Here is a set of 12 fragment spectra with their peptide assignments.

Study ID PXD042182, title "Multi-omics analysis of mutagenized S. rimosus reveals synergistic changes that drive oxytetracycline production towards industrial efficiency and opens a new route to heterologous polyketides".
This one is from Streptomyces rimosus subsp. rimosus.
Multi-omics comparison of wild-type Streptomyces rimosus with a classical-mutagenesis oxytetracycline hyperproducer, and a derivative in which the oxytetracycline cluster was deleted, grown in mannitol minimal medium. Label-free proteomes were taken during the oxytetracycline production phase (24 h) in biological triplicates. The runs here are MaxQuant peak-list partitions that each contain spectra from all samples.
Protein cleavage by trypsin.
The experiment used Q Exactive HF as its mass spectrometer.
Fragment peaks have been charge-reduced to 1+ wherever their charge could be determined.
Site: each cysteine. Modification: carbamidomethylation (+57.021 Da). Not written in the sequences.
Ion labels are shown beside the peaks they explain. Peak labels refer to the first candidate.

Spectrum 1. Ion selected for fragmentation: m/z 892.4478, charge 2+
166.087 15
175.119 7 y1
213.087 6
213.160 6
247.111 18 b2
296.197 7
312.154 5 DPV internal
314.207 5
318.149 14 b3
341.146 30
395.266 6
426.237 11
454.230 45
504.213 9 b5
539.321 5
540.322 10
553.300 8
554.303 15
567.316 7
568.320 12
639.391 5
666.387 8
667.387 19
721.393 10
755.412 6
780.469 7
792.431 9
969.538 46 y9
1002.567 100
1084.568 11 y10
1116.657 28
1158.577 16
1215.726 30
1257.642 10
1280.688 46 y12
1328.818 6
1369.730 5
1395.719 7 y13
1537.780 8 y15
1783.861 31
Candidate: VM[+15.9949]AADPVDPAELAELAR
Probability: 0.90
Also possible: -
Chemical formula: C76H126N20O27S
Calculated monoisotopic mass: 1782.8822 Da

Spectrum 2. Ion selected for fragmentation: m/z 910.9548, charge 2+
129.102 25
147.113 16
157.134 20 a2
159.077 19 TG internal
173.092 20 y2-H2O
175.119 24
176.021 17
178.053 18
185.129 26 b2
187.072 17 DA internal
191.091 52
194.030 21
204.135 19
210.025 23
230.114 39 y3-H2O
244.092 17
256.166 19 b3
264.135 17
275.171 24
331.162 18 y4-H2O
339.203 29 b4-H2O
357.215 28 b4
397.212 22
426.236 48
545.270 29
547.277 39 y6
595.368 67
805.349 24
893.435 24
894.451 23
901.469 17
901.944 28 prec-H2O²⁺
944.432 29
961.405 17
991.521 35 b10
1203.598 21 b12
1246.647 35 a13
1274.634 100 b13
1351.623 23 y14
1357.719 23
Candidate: IAATLPAHSEPDAPTTGAT
Probability: 0.90
Also possible: -
Chemical formula: C78H125N21O29
Calculated monoisotopic mass: 1819.8952 Da

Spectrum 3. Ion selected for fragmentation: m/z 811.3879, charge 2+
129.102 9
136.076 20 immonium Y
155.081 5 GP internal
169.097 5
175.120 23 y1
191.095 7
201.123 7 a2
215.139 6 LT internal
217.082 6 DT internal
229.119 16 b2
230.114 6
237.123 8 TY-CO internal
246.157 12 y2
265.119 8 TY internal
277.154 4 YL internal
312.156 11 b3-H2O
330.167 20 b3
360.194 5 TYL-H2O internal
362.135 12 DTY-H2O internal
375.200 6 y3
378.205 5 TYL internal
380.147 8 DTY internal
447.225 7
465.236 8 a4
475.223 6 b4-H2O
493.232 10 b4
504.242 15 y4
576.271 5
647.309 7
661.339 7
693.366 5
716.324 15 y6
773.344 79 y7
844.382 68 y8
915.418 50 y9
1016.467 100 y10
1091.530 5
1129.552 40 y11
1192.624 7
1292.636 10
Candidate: IDTYLTAAGPDEEAR
Probability: 0.99
Also possible: -
Chemical formula: C69H108N18O27
Calculated monoisotopic mass: 1620.7631 Da

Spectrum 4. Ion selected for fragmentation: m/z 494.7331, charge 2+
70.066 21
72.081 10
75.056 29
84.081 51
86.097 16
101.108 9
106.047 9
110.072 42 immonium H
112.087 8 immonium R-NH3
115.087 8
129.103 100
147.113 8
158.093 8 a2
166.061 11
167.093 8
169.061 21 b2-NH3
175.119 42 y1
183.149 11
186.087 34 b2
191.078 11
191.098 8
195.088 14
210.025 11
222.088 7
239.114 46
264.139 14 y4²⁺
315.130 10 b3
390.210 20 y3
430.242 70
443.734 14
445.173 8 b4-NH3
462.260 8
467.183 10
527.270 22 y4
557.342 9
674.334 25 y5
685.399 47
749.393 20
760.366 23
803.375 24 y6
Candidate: GQEFHQSR
Probability: 0.99
Also possible: -
Chemical formula: C41H61N15O14
Calculated monoisotopic mass: 987.4522 Da

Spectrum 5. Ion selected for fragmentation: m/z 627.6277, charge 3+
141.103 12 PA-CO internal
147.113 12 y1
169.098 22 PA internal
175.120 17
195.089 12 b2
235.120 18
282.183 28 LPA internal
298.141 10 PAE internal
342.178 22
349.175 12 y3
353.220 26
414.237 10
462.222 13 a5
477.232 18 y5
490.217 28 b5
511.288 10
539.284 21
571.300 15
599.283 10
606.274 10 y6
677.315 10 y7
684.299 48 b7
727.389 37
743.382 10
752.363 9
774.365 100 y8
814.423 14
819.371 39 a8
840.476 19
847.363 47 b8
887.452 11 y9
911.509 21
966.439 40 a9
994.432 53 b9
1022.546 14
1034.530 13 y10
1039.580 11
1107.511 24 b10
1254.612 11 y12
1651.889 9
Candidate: HGGTHHGYFLPAEGASDK
Probability: 0.99
Also possible: -
Chemical formula: C83H117N25O26
Calculated monoisotopic mass: 1879.8602 Da

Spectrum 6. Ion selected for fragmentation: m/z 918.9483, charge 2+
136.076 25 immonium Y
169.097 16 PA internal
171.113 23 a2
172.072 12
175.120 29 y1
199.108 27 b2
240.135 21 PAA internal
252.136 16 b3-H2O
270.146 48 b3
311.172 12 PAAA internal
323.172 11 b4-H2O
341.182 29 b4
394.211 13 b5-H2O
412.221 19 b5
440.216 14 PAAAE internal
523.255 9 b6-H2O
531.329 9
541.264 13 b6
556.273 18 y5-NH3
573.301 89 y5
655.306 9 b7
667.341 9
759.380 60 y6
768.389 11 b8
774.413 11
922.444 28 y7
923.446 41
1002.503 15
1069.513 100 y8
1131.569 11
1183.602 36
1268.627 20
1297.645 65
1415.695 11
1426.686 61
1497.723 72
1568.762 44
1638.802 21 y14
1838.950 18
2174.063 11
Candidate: TPAAAENLFYWPATER
Probability: 0.99
Also possible: -
Chemical formula: C85H121N21O25
Calculated monoisotopic mass: 1835.8842 Da

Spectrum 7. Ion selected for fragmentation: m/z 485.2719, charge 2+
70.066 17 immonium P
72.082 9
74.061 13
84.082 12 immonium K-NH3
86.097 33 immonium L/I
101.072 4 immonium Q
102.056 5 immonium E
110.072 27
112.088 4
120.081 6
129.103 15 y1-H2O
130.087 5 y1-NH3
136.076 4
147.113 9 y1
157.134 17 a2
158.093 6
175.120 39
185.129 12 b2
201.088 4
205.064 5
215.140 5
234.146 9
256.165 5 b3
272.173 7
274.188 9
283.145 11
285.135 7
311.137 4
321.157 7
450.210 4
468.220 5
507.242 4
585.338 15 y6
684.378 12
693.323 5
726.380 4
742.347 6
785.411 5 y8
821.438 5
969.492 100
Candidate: ALAEPAAAQK
Probability: 0.90
Also possible: -
Chemical formula: C42H72N12O14
Calculated monoisotopic mass: 968.5291 Da

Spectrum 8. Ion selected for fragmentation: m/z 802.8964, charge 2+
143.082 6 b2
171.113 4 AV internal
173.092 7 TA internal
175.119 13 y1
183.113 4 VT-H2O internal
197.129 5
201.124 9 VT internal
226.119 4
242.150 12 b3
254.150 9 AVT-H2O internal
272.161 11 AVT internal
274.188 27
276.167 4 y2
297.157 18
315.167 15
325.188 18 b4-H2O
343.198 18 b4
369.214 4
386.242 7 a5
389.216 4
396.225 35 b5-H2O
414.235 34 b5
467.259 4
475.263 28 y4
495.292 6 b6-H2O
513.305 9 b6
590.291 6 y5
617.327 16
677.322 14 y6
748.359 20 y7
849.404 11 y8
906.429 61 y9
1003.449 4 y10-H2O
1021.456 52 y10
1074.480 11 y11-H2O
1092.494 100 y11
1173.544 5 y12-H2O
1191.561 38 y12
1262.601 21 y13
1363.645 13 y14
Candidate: AAVTAVADGTASDAQTR
Probability: 0.99
Also possible: -
Chemical formula: C64H109N21O27
Calculated monoisotopic mass: 1603.7802 Da

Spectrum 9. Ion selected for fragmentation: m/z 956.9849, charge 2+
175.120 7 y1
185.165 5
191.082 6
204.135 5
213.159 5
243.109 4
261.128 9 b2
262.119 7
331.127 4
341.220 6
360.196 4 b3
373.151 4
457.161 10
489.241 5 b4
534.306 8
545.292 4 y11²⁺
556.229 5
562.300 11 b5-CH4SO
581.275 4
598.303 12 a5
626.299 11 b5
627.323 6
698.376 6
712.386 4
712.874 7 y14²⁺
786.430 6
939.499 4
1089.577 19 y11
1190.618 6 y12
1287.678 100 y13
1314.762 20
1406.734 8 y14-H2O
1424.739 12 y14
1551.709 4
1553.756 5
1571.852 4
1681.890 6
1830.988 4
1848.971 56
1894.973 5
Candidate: LM[+15.9949]VEHPTPAMASITGSVR
Probability: 0.90
Also possible: -
Chemical formula: C81H137N23O26S2
Calculated monoisotopic mass: 1911.9547 Da

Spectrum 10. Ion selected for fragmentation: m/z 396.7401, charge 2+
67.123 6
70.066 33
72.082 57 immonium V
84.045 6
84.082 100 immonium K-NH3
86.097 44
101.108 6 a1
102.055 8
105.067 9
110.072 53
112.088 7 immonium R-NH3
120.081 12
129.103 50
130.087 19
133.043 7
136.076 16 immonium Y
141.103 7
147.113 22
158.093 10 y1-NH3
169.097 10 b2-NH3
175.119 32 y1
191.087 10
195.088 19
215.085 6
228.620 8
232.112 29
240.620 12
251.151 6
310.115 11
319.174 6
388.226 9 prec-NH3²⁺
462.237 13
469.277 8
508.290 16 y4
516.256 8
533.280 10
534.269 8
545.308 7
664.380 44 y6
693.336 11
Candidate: KGVAVYR
Probability: 0.90
Also possible: -
Chemical formula: C36H61N11O9
Calculated monoisotopic mass: 791.4654 Da

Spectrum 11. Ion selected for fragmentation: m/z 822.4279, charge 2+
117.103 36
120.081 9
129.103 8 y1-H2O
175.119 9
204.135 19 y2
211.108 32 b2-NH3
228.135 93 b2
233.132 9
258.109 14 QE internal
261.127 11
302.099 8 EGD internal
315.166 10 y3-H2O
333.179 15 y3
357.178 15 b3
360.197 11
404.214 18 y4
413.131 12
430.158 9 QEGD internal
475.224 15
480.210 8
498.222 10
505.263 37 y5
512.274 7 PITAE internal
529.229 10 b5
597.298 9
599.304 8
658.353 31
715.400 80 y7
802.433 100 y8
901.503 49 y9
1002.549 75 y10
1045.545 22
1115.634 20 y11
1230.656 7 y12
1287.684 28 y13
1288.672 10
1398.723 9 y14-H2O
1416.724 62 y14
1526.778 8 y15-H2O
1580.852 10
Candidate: VQEGDLTVSPITAEGK
Probability: 0.99
Also possible: -
Chemical formula: C70H118N18O27
Calculated monoisotopic mass: 1642.8414 Da

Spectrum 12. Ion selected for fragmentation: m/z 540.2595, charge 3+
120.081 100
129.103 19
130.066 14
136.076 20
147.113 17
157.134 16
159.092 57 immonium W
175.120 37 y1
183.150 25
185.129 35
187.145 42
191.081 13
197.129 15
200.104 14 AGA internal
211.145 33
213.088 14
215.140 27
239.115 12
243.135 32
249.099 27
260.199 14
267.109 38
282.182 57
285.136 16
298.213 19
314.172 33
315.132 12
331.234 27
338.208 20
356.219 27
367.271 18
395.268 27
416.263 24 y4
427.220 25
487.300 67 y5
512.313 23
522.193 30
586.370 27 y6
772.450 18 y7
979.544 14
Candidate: SECEAAAQWVAGALR
Probability: 0.90
Also possible: -
Chemical formula: C68H107N21O23S
Calculated monoisotopic mass: 1617.7569 Da